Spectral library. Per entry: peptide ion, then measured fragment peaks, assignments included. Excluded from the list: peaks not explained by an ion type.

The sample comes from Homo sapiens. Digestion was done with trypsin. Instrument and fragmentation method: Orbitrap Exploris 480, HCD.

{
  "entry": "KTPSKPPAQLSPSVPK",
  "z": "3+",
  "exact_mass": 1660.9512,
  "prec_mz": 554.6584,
  "peaks": [[129.102,100,"y1-H2O"],[244.165,36,"y2"],[1120.637,26,"y11"],[560.822,24,"y11(2+)"],[313.187,11,"PSK internal"],[147.113,7,"y1"],[226.155,7,"y2-H2O"],[230.150,7,"b2"],[1023.583,5,"y10"],[212.139,5,"b2-H2O"],[527.319,4,"y5"],[624.870,4,"y12(2+)"],[478.276,3,"y14(3+)"],[614.351,3,"y6"],[668.387,2,"y13(2+)"],[414.234,2,"b4"],[1005.576,2,"y10-H2O"],[1135.650,1,"b11"],[394.209,1,"PPAQ internal"]]
}
Confidence in the match: confident

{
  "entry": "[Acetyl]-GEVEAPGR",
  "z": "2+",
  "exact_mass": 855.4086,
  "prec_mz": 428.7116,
  "peaks": [[529.273,100,"y5"],[400.231,71,"y4"],[175.119,47,"y1"],[229.082,45,"b2"],[329.193,39,"y3"],[628.342,29,"y6"],[511.262,18,"y5-H2O"]]
}
Confidence in the match: confident